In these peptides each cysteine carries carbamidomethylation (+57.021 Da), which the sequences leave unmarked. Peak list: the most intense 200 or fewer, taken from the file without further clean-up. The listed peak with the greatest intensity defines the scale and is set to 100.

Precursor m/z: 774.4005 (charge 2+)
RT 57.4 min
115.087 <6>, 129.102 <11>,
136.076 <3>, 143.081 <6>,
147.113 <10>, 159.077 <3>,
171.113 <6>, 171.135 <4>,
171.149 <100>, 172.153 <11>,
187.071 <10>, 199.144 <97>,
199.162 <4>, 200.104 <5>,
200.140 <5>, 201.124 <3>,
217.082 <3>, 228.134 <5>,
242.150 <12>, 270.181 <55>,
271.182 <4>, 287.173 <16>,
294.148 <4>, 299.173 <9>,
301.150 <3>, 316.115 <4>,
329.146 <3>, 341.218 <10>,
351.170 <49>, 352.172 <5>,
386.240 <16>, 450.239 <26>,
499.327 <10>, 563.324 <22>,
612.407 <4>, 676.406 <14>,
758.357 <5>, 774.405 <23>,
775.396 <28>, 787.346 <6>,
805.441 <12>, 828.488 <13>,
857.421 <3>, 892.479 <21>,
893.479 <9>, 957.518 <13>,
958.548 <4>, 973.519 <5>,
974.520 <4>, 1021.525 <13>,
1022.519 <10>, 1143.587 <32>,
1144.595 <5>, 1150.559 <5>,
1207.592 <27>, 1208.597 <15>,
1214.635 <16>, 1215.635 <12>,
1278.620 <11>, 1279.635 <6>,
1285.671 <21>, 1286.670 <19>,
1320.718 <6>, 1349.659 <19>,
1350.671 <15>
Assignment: VVAAGEESELLVGM[Oxidation]K (99%)
Formula: C66H114N16O24S
Explained intensity: 85%
Backbone bonds with an ion: 13 of 14
Protein match: FAM50A/XAP5 C-terminal domain-containing protein (A0A3Q7ETZ9)
Location: 353-367
Species: Solanum lycopersicum
Precursor neutral mass: 1546.786 Da
Annotated peaks: y1 at 147.113; y2 at 294.148; y3 at 351.170; y4 at 450.239; y5 at 563.324; y6 at 676.406; y7 at 805.441; y8 at 892.479; y9 at 1021.525; y10 at 1150.559; y11 at 1207.592; y12 at 1278.620; y13 at 1349.659; b2 at 199.144; b3 at 270.181; b4 at 341.218; y1-H2O at 129.102; y3-CH4SO at 287.173; y4-CH4SO at 386.240; y5-CH4SO at 499.327; y6-CH4SO at 612.407; y8-CH4SO at 828.488; y11-CH4SO at 1143.587; y13-CH4SO at 1285.671; a2 at 171.149; precursor^2 at 774.405; AA-CO internal at 115.087; AA internal at 143.081; GE-CO internal at 159.077; VA internal at 171.113; GE internal at 187.071; AAG internal at 200.104; ES internal at 217.082; VAA internal at 242.150; VAAG internal at 299.173; GEE internal at 316.115; AAGE internal at 329.146; a2 M+1 at 172.153; b3 M+1 at 271.182; y3 M+1 at 352.172; y8 M+1 at 893.479; y11-CH4SO M+1 at 1144.595; y11 M+1 at 1208.597; y12 M+1 at 1279.635; y13-CH4SO M+1 at 1286.670; y13 M+1 at 1350.671

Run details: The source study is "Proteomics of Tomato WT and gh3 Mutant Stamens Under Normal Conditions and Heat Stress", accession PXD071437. The sample originates from Solanum lycopersicum. The sample: strain: Micro-Tom; material: stamens from 10 mm floral buds. Enzyme used for proteolysis: trypsin. Measurements were performed with Q Exactive as the instrument.